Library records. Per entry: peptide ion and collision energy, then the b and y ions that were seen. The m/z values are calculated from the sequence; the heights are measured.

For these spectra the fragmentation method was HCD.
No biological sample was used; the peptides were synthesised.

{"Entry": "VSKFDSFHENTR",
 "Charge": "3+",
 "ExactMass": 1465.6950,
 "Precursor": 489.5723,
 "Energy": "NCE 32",
 "msms": [[175.1190, 15, "y1"], [187.1077, 12, "b2"], [276.1666, 4, "y2"], [315.2027, 10, "b3"], [328.6592, 28, "y5^2"], [390.2096, 12, "y3"], [402.1934, 7, "y6^2"], [445.7094, 25, "y7^2"], [503.2229, 22, "y8^2"], [519.2521, 32, "y4"], [576.7571, 100, "y9^2"], [640.8046, 49, "y10^2"], [656.3110, 25, "y5"], [684.3206, 91, "y11^2"], [803.3795, 7, "y6"], [890.4115, 14, "y7"], [1005.4385, 11, "y8"], [1152.5068, 14, "y9"]]}

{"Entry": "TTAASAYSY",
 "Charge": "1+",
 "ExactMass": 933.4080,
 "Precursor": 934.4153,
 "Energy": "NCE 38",
 "msms": [[182.0812, 48, "y1"], [203.1026, 80, "b2"], [269.1132, 86, "y2"], [274.1397, 100, "b3"], [345.1768, 49, "b4"], [432.2089, 19, "b5"], [503.2460, 11, "b6"]]}

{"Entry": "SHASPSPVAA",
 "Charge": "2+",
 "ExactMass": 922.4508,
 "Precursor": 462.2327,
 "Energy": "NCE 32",
 "msms": [[161.0921, 56, "y2"], [225.0982, 15, "b2"], [284.1297, 6, "b6^2"], [296.1353, 15, "b3"], [332.6561, 36, "b7^2"], [357.2133, 5, "y4"], [382.1903, 4, "b8^2"], [383.1674, 27, "b4"], [567.2521, 100, "b6"], [664.3049, 2, "b7"], [763.3734, 44, "b8"]]}

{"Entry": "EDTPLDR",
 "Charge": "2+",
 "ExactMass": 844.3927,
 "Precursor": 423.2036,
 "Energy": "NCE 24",
 "msms": [[175.1190, 11, "y1"], [245.0768, 14, "b2"], [250.6450, 100, "y4^2"], [290.1459, 24, "y2"], [301.1689, 17, "y5^2"], [346.1245, 4, "b3"], [403.2299, 23, "y3"], [500.2827, 95, "y4"], [601.3304, 19, "y5"], [716.3574, 4, "y6"]]}

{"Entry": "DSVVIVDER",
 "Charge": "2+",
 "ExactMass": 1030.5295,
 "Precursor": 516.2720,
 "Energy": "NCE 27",
 "msms": [[175.1190, 3, "y1"], [203.0663, 12, "b2"], [302.1347, 39, "b3"], [304.1616, 26, "y2"], [316.1741, 2, "y5^2"], [365.7083, 2, "y6^2"], [401.2031, 25, "b4"], [415.2425, 2, "y7^2"], [419.1885, 12, "y3"], [458.7585, 1, "y8^2"], [514.2871, 4, "b5"], [518.2569, 45, "y4"], [631.3409, 100, "y5"], [728.3825, 1, "b7"], [730.4094, 89, "y6"], [829.4778, 9, "y7"]]}

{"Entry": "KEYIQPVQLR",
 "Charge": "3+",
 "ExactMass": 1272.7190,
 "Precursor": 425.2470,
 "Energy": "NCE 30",
 "msms": [[175.1190, 13, "y1"], [258.1448, 12, "b2"], [267.6497, 1, "b4^2"], [288.2030, 8, "y2"], [306.6950, 12, "y5^2"], [331.6790, 2, "b5^2"], [416.2616, 45, "y3"], [421.2082, 19, "b3"], [515.3300, 17, "y4"], [534.2922, 31, "b4"], [612.3828, 100, "y5"], [662.3508, 11, "b5"]]}

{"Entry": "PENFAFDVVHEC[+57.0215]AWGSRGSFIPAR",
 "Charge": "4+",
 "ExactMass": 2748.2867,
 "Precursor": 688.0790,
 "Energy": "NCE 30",
 "msms": [[175.1190, 49, "y1"], [227.1026, 56, "b2"], [341.1456, 46, "b3"], [343.2088, 19, "y3"], [488.2140, 14, "b4"], [524.2883, 10, "y10^2"], [559.2511, 11, "b5"], [577.6108, 50, "y15^3"], [610.6337, 9, "y16^3"], [617.3280, 10, "y11^2"], [643.6564, 7, "y17^3"], [652.8466, 10, "y12^2"], [681.9988, 10, "y18^3"], [731.0215, 35, "y19^3"], [732.8619, 40, "y13^2"], [747.4148, 13, "y7"], [754.7006, 14, "y20^3"], [797.3832, 58, "y14^2"], [821.3464, 11, "b7"], [841.7377, 23, "y22^3"], [865.9127, 100, "y15^2"], [915.4468, 46, "y16^2"], [964.9810, 23, "y17^2"], [1022.4945, 27, "y18^2"], [1096.0287, 31, "y19^2"], [1131.5472, 17, "y20^2"]]}